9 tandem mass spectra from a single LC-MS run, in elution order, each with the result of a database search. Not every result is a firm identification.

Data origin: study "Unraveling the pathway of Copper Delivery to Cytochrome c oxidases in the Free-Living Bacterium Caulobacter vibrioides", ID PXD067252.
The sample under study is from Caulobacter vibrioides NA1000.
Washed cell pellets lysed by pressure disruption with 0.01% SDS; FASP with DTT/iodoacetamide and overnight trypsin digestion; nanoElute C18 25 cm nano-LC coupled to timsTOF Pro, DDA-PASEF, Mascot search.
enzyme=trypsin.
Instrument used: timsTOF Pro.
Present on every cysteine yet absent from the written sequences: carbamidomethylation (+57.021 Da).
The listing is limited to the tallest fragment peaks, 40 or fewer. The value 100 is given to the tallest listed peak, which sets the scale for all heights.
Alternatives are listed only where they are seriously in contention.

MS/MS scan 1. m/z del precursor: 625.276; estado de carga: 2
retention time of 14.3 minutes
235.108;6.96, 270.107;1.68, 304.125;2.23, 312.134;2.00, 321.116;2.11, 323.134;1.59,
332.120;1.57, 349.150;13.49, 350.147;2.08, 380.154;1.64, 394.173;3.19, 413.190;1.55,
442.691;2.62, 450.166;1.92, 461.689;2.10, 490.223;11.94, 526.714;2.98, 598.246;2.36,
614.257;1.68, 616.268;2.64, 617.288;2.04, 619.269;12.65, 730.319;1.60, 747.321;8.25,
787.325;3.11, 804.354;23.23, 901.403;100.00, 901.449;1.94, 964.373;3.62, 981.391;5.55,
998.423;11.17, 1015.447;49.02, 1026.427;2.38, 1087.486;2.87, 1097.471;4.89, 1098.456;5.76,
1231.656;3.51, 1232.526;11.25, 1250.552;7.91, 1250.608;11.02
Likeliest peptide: YANPGQEGEER
Confidence in the match: confident
Observed mass: 1248.537 Da
Fragment ions:
235.108;6.96 (b2), 270.107;1.68 (none), 304.125;2.23 (none), 312.134;2.00 (none), 321.116;2.11 (none), 323.134;1.59 (none),
332.120;1.57 (b3-NH3), 349.150;13.49 (b3), 350.147;2.08 (none), 380.154;1.64 (none), 394.173;3.19 (none), 413.190;1.55 (none),
442.691;2.62 (y8-NH3^2), 450.166;1.92 (none), 461.689;2.10 (none), 490.223;11.94 (y4), 526.714;2.98 (none), 598.246;2.36 (PGQEGE internal),
614.257;1.68 (b6-NH3), 616.268;2.64 (prec-H2O^2), 617.288;2.04 (none), 619.269;12.65 (y5), 730.319;1.60 (none), 747.321;8.25 (y6),
787.325;3.11 (y7-NH3), 804.354;23.23 (y7), 901.403;100.00 (y8), 901.449;1.94 (none), 964.373;3.62 (none), 981.391;5.55 (none),
998.423;11.17 (y9-NH3), 1015.447;49.02 (y9), 1026.427;2.38 (none), 1087.486;2.87 (none), 1097.471;4.89 (none), 1098.456;5.76 (none),
1231.656;3.51 (none), 1232.526;11.25 (none), 1250.552;7.91 (none), 1250.608;11.02 (none)

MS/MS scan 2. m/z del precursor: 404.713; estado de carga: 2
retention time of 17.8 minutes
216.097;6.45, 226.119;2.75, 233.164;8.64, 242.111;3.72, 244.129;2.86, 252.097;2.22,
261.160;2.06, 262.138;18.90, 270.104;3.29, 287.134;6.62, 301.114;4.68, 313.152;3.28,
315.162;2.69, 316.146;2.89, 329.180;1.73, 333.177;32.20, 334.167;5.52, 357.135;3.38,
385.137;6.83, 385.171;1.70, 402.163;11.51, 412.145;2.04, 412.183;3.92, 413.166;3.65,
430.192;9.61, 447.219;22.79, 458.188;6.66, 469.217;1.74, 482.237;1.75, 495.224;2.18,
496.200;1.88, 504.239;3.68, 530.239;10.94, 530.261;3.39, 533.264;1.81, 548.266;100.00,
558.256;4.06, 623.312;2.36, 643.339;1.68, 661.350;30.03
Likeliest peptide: ITFEGNK
Confidence in the match: possible
Next best: IFTEGNK - unlikely
The peaks leave doubt about the order of one residue pair.
Observed mass: 807.411 Da
Fragment ions, taking the likeliest candidate:
216.097;6.45 (none), 226.119;2.75 (none), 233.164;8.64 (none), 242.111;3.72 (none), 244.129;2.86 (y2-NH3), 252.097;2.22 (none),
261.160;2.06 (y2), 262.138;18.90 (none), 270.104;3.29 (none), 287.134;6.62 (none), 301.114;4.68 (EGN internal), 313.152;3.28 (none),
315.162;2.69 (none), 316.146;2.89 (none), 329.180;1.73 (none), 333.177;32.20 (none), 334.167;5.52 (none), 357.135;3.38 (none),
385.137;6.83 (none), 385.171;1.70 (none), 402.163;11.51 (none), 412.145;2.04 (none), 412.183;3.92 (none), 413.166;3.65 (none),
430.192;9.61 (y4-NH3), 447.219;22.79 (y4), 458.188;6.66 (none), 469.217;1.74 (none), 482.237;1.75 (none), 495.224;2.18 (none),
496.200;1.88 (none), 504.239;3.68 (none), 530.239;10.94 (none), 530.261;3.39 (b5-H2O), 533.264;1.81 (none), 548.266;100.00 (b5),
558.256;4.06 (none), 623.312;2.36 (none), 643.339;1.68 (none), 661.350;30.03 (none)

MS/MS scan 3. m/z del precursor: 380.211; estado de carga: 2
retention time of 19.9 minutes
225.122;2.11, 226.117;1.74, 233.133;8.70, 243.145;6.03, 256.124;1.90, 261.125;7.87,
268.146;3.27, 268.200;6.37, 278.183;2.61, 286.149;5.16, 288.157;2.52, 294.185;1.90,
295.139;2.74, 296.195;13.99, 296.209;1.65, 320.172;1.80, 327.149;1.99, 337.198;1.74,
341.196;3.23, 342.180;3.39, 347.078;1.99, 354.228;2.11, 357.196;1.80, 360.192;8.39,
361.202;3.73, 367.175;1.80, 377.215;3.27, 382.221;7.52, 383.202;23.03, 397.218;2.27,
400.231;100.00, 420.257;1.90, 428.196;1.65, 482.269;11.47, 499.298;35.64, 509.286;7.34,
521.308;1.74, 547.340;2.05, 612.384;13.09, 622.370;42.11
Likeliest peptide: M[Oxidation]LVPGAR
Confidence in the match: confident
Observed mass: 758.407 Da
Fragment ions:
225.122;2.11 (none), 226.117;1.74 (PGA internal), 233.133;8.70 (a2), 243.145;6.03 (none), 256.124;1.90 (none), 261.125;7.87 (b2),
268.146;3.27 (none), 268.200;6.37 (none), 278.183;2.61 (none), 286.149;5.16 (y3-NH3), 288.157;2.52 (none), 294.185;1.90 (none),
295.139;2.74 (none), 296.195;13.99 (b3-CH4SO), 296.209;1.65 (none), 320.172;1.80 (none), 327.149;1.99 (none), 337.198;1.74 (none),
341.196;3.23 (none), 342.180;3.39 (b3-H2O), 347.078;1.99 (none), 354.228;2.11 (none), 357.196;1.80 (none), 360.192;8.39 (b3),
361.202;3.73 (none), 367.175;1.80 (none), 377.215;3.27 (none), 382.221;7.52 (y4-H2O), 383.202;23.03 (y4-NH3), 397.218;2.27 (none),
400.231;100.00 (y4), 420.257;1.90 (none), 428.196;1.65 (none), 482.269;11.47 (y5-NH3), 499.298;35.64 (y5), 509.286;7.34 (none),
521.308;1.74 (b6-CH4SO), 547.340;2.05 (none), 612.384;13.09 (y6), 622.370;42.11 (none)

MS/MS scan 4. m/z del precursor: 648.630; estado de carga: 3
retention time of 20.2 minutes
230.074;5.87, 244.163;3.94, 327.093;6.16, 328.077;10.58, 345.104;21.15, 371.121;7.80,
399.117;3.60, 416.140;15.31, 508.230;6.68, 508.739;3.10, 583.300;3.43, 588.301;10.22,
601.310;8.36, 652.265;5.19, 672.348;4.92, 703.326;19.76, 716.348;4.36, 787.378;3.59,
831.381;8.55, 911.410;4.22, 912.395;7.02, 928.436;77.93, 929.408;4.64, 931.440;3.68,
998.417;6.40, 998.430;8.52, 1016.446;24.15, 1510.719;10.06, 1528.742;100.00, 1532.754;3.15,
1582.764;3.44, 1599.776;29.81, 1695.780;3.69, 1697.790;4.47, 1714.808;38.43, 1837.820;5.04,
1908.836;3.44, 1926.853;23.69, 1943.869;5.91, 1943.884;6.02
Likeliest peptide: DNDAPRPYSPQDSEGAPK
Confidence in the match: confident
Observed mass: 1942.868 Da
Fragment ions:
230.074;5.87 (b2), 244.163;3.94 (y2), 327.093;6.16 (b3-H2O), 328.077;10.58 (b3-NH3), 345.104;21.15 (b3), 371.121;7.80 (none),
399.117;3.60 (b4-NH3), 416.140;15.31 (b4), 508.230;6.68 (y10^2), 508.739;3.10 (none), 583.300;3.43 (none), 588.301;10.22 (y6),
601.310;8.36 (PRPYS internal), 652.265;5.19 (b6-NH3), 672.348;4.92 (none), 703.326;19.76 (y7), 716.348;4.36 (y13^2), 787.378;3.59 (none),
831.381;8.55 (y8), 911.410;4.22 (b8-H2O), 912.395;7.02 (b8-NH3), 928.436;77.93 (y9), 929.408;4.64 (b8), 931.440;3.68 (none),
998.417;6.40 (none), 998.430;8.52 (b9-H2O), 1016.446;24.15 (b9), 1510.719;10.06 (y14-H2O), 1528.742;100.00 (y14), 1532.754;3.15 (none),
1582.764;3.44 (y15-NH3), 1599.776;29.81 (y15), 1695.780;3.69 (none), 1697.790;4.47 (y16-NH3), 1714.808;38.43 (y16), 1837.820;5.04 (none),
1908.836;3.44 (none), 1926.853;23.69 (none), 1943.869;5.91 (prec), 1943.884;6.02 (none)

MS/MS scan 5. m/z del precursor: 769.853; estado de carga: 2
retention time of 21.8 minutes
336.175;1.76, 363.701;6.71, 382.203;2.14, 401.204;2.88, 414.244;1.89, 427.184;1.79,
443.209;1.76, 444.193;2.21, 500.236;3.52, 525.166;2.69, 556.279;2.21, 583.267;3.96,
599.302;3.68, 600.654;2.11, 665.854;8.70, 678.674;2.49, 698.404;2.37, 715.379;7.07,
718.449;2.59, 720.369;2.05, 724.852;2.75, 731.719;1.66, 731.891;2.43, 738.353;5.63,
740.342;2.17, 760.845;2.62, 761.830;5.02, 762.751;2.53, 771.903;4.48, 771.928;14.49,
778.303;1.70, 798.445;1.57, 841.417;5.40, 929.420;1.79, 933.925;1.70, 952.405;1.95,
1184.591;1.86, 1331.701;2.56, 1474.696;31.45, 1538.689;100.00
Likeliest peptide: NRGDIAVDDASM[Oxidation]MK
Confidence in the match: possible
Next best: NRGDIAVDDASMM[Oxidation]K - possible
The fragments leave the site open.
Observed mass: 1537.691 Da
Fragment ions, taking the likeliest candidate:
336.175;1.76 (none), 363.701;6.71 (b7^2), 382.203;2.14 (none), 401.204;2.88 (none), 414.244;1.89 (none), 427.184;1.79 (none),
443.209;1.76 (none), 444.193;2.21 (none), 500.236;3.52 (none), 525.166;2.69 (none), 556.279;2.21 (b5), 583.267;3.96 (y5),
599.302;3.68 (none), 600.654;2.11 (none), 665.854;8.70 (none), 678.674;2.49 (none), 698.404;2.37 (none), 715.379;7.07 (none),
718.449;2.59 (none), 720.369;2.05 (none), 724.852;2.75 (none), 731.719;1.66 (none), 731.891;2.43 (none), 738.353;5.63 (none),
740.342;2.17 (none), 760.845;2.62 (prec-H2O^2), 761.830;5.02 (none), 762.751;2.53 (none), 771.903;4.48 (none), 771.928;14.49 (none),
778.303;1.70 (none), 798.445;1.57 (none), 841.417;5.40 (b8), 929.420;1.79 (none), 933.925;1.70 (none), 952.405;1.95 (none),
1184.591;1.86 (none), 1331.701;2.56 (none), 1474.696;31.45 (none), 1538.689;100.00 (prec)

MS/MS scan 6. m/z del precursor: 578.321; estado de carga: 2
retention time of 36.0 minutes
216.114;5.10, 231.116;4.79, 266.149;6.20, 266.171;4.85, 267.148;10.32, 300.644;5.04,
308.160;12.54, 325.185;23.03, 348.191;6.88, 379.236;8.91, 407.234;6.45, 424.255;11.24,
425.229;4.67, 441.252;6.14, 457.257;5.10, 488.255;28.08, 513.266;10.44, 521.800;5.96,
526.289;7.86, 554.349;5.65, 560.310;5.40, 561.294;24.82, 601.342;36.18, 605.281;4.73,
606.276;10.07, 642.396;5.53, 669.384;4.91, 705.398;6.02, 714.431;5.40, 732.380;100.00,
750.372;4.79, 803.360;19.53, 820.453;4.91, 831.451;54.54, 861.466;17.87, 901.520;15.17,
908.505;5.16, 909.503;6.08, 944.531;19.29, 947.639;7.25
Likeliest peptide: NPLVMLGNAAR
Confidence in the match: confident
Observed mass: 1154.627 Da
Fragment ions:
216.114;5.10 (none), 231.116;4.79 (VM internal), 266.149;6.20 (none), 266.171;4.85 (none), 267.148;10.32 (none), 300.644;5.04 (none),
308.160;12.54 (b3-NH3), 325.185;23.03 (b3), 348.191;6.88 (none), 379.236;8.91 (none), 407.234;6.45 (none), 424.255;11.24 (b4),
425.229;4.67 (none), 441.252;6.14 (PLVM internal), 457.257;5.10 (none), 488.255;28.08 (y5), 513.266;10.44 (none), 521.800;5.96 (none),
526.289;7.86 (none), 554.349;5.65 (none), 560.310;5.40 (none), 561.294;24.82 (none), 601.342;36.18 (y6), 605.281;4.73 (none),
606.276;10.07 (none), 642.396;5.53 (none), 669.384;4.91 (none), 705.398;6.02 (none), 714.431;5.40 (none), 732.380;100.00 (y7),
750.372;4.79 (none), 803.360;19.53 (none), 820.453;4.91 (none), 831.451;54.54 (y8), 861.466;17.87 (none), 901.520;15.17 (none),
908.505;5.16 (none), 909.503;6.08 (none), 944.531;19.29 (y9), 947.639;7.25 (none)

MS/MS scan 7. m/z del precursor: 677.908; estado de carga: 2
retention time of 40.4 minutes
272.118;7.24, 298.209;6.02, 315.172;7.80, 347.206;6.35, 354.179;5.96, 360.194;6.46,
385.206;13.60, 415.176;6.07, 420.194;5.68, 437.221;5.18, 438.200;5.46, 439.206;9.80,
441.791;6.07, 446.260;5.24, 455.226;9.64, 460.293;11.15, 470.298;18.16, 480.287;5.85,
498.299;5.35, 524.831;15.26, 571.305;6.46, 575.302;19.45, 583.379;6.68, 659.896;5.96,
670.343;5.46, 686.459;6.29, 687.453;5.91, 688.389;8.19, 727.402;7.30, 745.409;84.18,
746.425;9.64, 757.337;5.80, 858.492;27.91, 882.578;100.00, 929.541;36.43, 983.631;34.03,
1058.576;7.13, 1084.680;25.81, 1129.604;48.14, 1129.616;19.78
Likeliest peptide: GNVTTPVLILTAR
Confidence in the match: confident
Observed mass: 1353.801 Da
Fragment ions:
272.118;7.24 (none), 298.209;6.02 (none), 315.172;7.80 (none), 347.206;6.35 (y3), 354.179;5.96 (b4-H2O), 360.194;6.46 (none),
385.206;13.60 (none), 415.176;6.07 (none), 420.194;5.68 (none), 437.221;5.18 (none), 438.200;5.46 (none), 439.206;9.80 (none),
441.791;6.07 (y8^2), 446.260;5.24 (none), 455.226;9.64 (b5-H2O), 460.293;11.15 (y4), 470.298;18.16 (none), 480.287;5.85 (none),
498.299;5.35 (none), 524.831;15.26 (none), 571.305;6.46 (none), 575.302;19.45 (none), 583.379;6.68 (y11-H2O^2), 659.896;5.96 (none),
670.343;5.46 (none), 686.459;6.29 (y6), 687.453;5.91 (none), 688.389;8.19 (none), 727.402;7.30 (none), 745.409;84.18 (none),
746.425;9.64 (none), 757.337;5.80 (none), 858.492;27.91 (none), 882.578;100.00 (y8), 929.541;36.43 (none), 983.631;34.03 (y9),
1058.576;7.13 (none), 1084.680;25.81 (y10), 1129.604;48.14 (none), 1129.616;19.78 (none)
Probable co-eluting peptide: LIAEAIGLEDAIK/2 at m/z 678.39, with y4 446.260, b5 498.299, y6 688.389, y7 745.409, y9 929.541, y10 1058.576, y11 1129.616

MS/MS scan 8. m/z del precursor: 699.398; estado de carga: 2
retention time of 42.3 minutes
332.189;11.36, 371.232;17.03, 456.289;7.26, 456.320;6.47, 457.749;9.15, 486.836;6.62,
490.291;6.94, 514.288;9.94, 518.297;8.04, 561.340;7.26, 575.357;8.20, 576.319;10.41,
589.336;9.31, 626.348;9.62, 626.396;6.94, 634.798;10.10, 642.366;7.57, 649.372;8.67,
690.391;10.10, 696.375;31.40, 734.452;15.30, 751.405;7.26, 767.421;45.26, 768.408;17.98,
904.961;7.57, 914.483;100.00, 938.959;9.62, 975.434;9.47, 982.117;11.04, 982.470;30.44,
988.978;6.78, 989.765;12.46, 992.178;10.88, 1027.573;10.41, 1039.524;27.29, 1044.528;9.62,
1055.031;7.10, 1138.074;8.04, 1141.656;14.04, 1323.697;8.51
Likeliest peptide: TGVLIFAALAEHR
Confidence in the match: probable
Observed mass: 1396.781 Da
Fragment ions:
332.189;11.36 (none), 371.232;17.03 (b4), 456.289;7.26 (none), 456.320;6.47 (none), 457.749;9.15 (y8^2), 486.836;6.62 (none),
490.291;6.94 (none), 514.288;9.94 (y9^2), 518.297;8.04 (none), 561.340;7.26 (none), 575.357;8.20 (none), 576.319;10.41 (none),
589.336;9.31 (none), 626.348;9.62 (none), 626.396;6.94 (none), 634.798;10.10 (none), 642.366;7.57 (none), 649.372;8.67 (none),
690.391;10.10 (prec-H2O^2), 696.375;31.40 (y6), 734.452;15.30 (none), 751.405;7.26 (none), 767.421;45.26 (y7), 768.408;17.98 (none),
904.961;7.57 (none), 914.483;100.00 (y8), 938.959;9.62 (none), 975.434;9.47 (none), 982.117;11.04 (none), 982.470;30.44 (none),
988.978;6.78 (none), 989.765;12.46 (none), 992.178;10.88 (none), 1027.573;10.41 (y9), 1039.524;27.29 (none), 1044.528;9.62 (none),
1055.031;7.10 (none), 1138.074;8.04 (none), 1141.656;14.04 (none), 1323.697;8.51 (none)

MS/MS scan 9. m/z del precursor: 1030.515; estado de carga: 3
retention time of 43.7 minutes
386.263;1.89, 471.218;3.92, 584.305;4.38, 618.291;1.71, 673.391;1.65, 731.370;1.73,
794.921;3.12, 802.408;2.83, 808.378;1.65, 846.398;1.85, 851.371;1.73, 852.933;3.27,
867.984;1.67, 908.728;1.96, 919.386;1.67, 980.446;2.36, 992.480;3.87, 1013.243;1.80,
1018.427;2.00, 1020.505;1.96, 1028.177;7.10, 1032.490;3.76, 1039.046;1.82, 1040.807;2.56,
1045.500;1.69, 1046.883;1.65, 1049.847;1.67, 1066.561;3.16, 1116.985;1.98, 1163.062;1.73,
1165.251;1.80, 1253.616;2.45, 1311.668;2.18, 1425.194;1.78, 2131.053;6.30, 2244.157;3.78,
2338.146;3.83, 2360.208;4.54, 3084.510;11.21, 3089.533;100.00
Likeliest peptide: IQNDLFDLGADLATPEQHGKPEWEPLR
Confidence in the match: possible
Observed mass: 3088.523 Da
Fragment ions:
386.263;1.89 (none), 471.218;3.92 (b4), 584.305;4.38 (b5), 618.291;1.71 (none), 673.391;1.65 (none), 731.370;1.73 (b6),
794.921;3.12 (none), 802.408;2.83 (none), 808.378;1.65 (none), 846.398;1.85 (b7), 851.371;1.73 (none), 852.933;3.27 (none),
867.984;1.67 (none), 908.728;1.96 (none), 919.386;1.67 (none), 980.446;2.36 (none), 992.480;3.87 (none), 1013.243;1.80 (none),
1018.427;2.00 (none), 1020.505;1.96 (none), 1028.177;7.10 (none), 1032.490;3.76 (none), 1039.046;1.82 (none), 1040.807;2.56 (none),
1045.500;1.69 (none), 1046.883;1.65 (none), 1049.847;1.67 (none), 1066.561;3.16 (none), 1116.985;1.98 (none), 1163.062;1.73 (none),
1165.251;1.80 (none), 1253.616;2.45 (y22^2), 1311.668;2.18 (none), 1425.194;1.78 (none), 2131.053;6.30 (y19), 2244.157;3.78 (y20),
2338.146;3.83 (none), 2360.208;4.54 (none), 3084.510;11.21 (none), 3089.533;100.00 (prec)